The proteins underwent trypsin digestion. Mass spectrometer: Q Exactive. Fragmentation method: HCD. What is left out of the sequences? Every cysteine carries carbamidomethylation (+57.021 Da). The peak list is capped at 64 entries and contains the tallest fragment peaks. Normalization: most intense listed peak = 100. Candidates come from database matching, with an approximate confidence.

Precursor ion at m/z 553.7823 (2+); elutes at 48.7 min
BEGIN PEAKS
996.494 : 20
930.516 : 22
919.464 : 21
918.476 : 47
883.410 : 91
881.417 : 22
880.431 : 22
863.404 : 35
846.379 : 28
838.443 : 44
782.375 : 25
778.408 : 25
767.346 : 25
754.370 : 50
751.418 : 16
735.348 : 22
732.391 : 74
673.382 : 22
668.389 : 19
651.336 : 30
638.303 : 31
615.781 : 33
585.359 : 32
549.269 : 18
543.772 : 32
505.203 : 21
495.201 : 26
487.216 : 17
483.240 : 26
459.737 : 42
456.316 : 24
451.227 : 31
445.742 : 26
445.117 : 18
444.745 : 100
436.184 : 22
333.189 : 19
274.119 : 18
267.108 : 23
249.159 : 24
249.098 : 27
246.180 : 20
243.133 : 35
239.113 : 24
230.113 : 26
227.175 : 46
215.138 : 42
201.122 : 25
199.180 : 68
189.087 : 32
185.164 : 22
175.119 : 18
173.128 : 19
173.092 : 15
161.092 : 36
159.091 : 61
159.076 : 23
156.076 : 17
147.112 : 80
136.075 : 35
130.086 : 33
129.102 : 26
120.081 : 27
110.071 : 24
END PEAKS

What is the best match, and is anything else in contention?
TSWM[+15.9949]EPIVK
Probability correct: 0.99
Close rivals: nothing close

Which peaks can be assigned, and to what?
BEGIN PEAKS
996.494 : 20 [n/a]
930.516 : 22 [n/a]
919.464 : 21 [n/a]
918.476 : 47 [y7]
883.410 : 91 [n/a]
881.417 : 22 [n/a]
880.431 : 22 [n/a]
863.404 : 35 [n/a]
846.379 : 28 [n/a]
838.443 : 44 [n/a]
782.375 : 25 [n/a]
778.408 : 25 [n/a]
767.346 : 25 [n/a]
754.370 : 50 [n/a]
751.418 : 16 [n/a]
735.348 : 22 [n/a]
732.391 : 74 [y6]
673.382 : 22 [n/a]
668.389 : 19 [n/a]
651.336 : 30 [n/a]
638.303 : 31 [n/a]
615.781 : 33 [n/a]
585.359 : 32 [y5]
549.269 : 18 [n/a]
543.772 : 32 [n/a]
505.203 : 21 [n/a]
495.201 : 26 [n/a]
487.216 : 17 [n/a]
483.240 : 26 [n/a]
459.737 : 42 [y7++]
456.316 : 24 [y4]
451.227 : 31 [y7-NH3++]
445.742 : 26 [n/a]
445.117 : 18 [n/a]
444.745 : 100 [n/a]
436.184 : 22 [n/a]
333.189 : 19 [n/a]
274.119 : 18 [n/a]
267.108 : 23 [n/a]
249.159 : 24 [n/a]
249.098 : 27 [n/a]
246.180 : 20 [y2]
243.133 : 35 [n/a]
239.113 : 24 [n/a]
230.113 : 26 [n/a]
227.175 : 46 [n/a]
215.138 : 42 [n/a]
201.122 : 25 [n/a]
199.180 : 68 [n/a]
189.087 : 32 [b2]
185.164 : 22 [n/a]
175.119 : 18 [n/a]
173.128 : 19 [n/a]
173.092 : 15 [n/a]
161.092 : 36 [a2]
159.091 : 61 [imm W]
159.076 : 23 [n/a]
156.076 : 17 [n/a]
147.112 : 80 [y1]
136.075 : 35 [n/a]
130.086 : 33 [y1-NH3]
129.102 : 26 [y1-H2O]
120.081 : 27 [n/a]
110.071 : 24 [n/a]
END PEAKS

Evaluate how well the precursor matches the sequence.
Error in ppm: +2.0 (calculated m/z 553.7812).